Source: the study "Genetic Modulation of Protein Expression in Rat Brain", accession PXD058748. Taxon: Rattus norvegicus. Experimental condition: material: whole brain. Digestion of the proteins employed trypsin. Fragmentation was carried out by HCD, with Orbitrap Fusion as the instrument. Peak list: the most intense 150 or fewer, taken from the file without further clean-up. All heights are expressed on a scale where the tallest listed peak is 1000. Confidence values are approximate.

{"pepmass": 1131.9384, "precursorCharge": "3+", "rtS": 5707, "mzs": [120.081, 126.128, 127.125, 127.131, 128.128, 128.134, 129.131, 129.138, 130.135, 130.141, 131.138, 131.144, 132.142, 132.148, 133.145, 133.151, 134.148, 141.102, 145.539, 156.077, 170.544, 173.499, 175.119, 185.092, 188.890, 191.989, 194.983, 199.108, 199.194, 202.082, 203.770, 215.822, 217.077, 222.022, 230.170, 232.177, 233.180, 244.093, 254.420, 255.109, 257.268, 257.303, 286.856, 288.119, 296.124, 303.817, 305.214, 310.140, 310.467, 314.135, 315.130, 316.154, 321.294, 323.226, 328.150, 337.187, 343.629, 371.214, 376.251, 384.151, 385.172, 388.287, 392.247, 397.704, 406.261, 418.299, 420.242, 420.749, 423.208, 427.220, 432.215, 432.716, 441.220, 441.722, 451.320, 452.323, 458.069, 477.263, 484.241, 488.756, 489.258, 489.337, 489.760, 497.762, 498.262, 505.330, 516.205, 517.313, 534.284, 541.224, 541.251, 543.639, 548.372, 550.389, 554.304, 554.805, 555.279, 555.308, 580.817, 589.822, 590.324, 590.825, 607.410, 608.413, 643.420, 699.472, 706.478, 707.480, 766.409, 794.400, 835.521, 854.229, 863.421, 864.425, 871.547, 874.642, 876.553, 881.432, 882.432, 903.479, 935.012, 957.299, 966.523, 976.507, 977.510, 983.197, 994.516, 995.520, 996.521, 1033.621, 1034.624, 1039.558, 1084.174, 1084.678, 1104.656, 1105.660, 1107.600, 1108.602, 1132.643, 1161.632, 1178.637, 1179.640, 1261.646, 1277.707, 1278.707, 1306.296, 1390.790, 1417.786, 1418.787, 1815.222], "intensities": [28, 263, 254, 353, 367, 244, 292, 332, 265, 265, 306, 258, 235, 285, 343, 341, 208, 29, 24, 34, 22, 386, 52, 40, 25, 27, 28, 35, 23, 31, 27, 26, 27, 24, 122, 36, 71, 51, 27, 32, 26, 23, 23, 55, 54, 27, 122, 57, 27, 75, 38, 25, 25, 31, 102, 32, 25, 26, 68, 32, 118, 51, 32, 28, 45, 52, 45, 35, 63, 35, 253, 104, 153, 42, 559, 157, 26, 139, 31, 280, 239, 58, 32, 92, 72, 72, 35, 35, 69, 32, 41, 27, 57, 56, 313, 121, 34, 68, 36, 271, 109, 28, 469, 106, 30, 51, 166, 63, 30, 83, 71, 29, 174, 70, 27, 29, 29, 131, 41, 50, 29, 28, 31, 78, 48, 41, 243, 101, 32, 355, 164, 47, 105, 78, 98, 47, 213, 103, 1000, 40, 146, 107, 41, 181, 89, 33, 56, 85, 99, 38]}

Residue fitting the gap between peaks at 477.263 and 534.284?
For a gap of 57.021, the match is glycine (G), with residue mass 57.021.

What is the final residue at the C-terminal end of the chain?
That is lysine (K).

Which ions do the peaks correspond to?
y1 +K(tmtpro): 451.320
y2 +V: 550.389
y3 +G: 607.410
y4 +V: 706.478
y5 +E: 835.521
y7 +PT: 1033.621
y7 2+: 517.313
y8 +A: 1104.656
y11 +PSE: 1417.786
b2 +(tmtpro)-GD: 477.263
b3 +G: 534.284
b5 +PY: 794.400
b6 +S: 881.432
b7 +L: 994.516
b8 +I: 1107.600
b9 +A: 1178.637
b10 +V: 1277.707
b11 +I: 1390.790
b6-H2O: 863.421
b7-H2O: 976.507
a5: 766.409
a7: 966.523
int(PS): 185.092
int(PT): 199.108
int(NS): 202.082
int(QD): 244.093
int(SEA): 288.119
int(PSE-H2O): 296.124
int(PTE-H2O): 310.140
int(PSE): 314.135
int(AQD): 315.130
int(PTE): 328.150
int(APSE): 385.172
int(PTEV): 427.220
int(PTEVG): 484.241
tag ion: 305.214
reporter: 126.128
reporter: 127.125
reporter: 127.131
reporter: 128.128
reporter: 128.134
reporter: 129.131
reporter: 129.138
reporter: 130.135
reporter: 130.141
reporter: 131.138
reporter: 131.144
reporter: 132.142
reporter: 132.148
reporter: 133.145
reporter: 133.151
reporter: 134.148
y1 iso1: 452.323
y3 iso1: 608.413
y4 iso1: 707.480
b6-H2O iso1: 864.425
b6 iso1: 882.432
b7-H2O iso1: 977.510
b7 iso1: 995.520
b7 iso2: 996.521
y7 iso1: 1034.624
y8 iso1: 1105.660
b8 iso1: 1108.602
b9 iso1: 1179.640
b10 iso1: 1278.707
y11 iso1: 1418.787

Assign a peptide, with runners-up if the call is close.
(tmtpro)-GDGPYSLIAVINSAQDAPSEAPTEVGVK(tmtpro)
Confidence: 99%

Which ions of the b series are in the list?
b2, b3, b5, b6, b7, b8, b9, b10 and b11.